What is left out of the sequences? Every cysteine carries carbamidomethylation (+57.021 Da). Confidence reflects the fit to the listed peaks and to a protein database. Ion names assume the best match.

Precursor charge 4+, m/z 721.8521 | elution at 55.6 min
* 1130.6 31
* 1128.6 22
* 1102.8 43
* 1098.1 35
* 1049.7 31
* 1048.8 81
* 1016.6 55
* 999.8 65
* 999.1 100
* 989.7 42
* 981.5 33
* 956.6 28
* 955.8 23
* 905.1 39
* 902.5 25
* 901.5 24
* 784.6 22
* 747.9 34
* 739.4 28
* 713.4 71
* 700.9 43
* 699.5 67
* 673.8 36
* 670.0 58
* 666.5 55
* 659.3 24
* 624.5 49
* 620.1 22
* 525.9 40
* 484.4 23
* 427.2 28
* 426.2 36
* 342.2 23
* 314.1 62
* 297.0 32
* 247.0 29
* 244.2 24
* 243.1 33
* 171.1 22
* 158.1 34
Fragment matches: 342.2 y3-NH3; 484.4 y9 2+; 624.5 y6; 666.5 y20 3+; 670.0 y13 2+; 699.5 y21 3+; 747.9 y14 2+; 905.1 y18 2+; 955.8 y19 2+; 999.1 y20 2+; 1048.8 y21 2+; 1098.1 y22 2+
Candidates:
#1 EADQVFVVSTGEGARNEGAEDVAGHLAR (90%)
Chemical formula: C120H190N38O45 | Explained intensity: 37% | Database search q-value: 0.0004 | Order not shown by the fragments: E1-F6, G11-A14, N16-A19, E20-V22, A23-R28

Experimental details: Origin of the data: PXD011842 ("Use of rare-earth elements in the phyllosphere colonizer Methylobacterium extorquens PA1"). The sample was taken from Methylorubrum extorquens PA1. Conditions of this sample: strain: PA1; material: bacterial cells. For digestion, trypsin was used. Instrument: Orbitrap Fusion, HCD. Fragments were measured at unit resolution, so match them within 0.5 m/z.